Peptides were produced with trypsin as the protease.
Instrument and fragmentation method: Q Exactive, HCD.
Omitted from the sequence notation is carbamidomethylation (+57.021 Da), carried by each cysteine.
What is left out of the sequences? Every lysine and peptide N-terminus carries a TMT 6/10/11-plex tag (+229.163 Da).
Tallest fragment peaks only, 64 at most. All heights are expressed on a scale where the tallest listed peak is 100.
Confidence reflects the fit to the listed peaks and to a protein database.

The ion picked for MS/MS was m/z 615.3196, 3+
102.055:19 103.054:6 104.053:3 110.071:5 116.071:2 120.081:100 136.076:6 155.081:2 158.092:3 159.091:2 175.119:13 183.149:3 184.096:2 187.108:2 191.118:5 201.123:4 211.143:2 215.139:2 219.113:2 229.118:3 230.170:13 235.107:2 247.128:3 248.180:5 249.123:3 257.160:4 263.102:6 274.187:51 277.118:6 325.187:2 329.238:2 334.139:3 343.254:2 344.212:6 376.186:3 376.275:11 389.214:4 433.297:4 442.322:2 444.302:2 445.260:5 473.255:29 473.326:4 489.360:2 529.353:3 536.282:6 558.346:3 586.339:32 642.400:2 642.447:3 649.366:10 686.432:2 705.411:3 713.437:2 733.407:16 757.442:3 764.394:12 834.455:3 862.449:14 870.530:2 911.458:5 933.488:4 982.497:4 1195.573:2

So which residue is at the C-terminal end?
Arginine, R.

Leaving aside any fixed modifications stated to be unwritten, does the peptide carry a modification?
No.

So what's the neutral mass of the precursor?
1842.937 Da. Working: subtract the proton mass 1.00728 from the m/z, then multiply by 3.

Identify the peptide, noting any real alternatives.
NELFEAFDLFDVR
Estimated probability: 99%

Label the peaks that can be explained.
120.08 is imm. F, 274.19 is y2, 586.34 is b3, 473.26 is b2, 102.06 is imm. E, 733.41 is b4, 862.45 is b5, 175.12 is y1, 230.17 is whole tag, 764.39 is y6, 649.37 is y5, 263.10 is internal FD, 536.28 is y4, 344.21 is b1, 277.12 is internal FE, 911.46 is y7, 445.26 is a2, 191.12 is internal AF-CO, 201.12 is internal DL-CO, 933.49 is b6, 982.50 is y8, 389.21 is y3, 257.16 is y2-NH3, 705.41 is a4, 229.12 is internal DL, 558.35 is a3, 158.09 is y1-NH3, 376.19 is internal FDL, 334.14 is internal AFD, 834.46 is a5, 249.12 is internal FE-CO, 235.11 is internal FD-CO, 1195.57 is b8, 325.19 is y5(2+), 219.11 is internal AF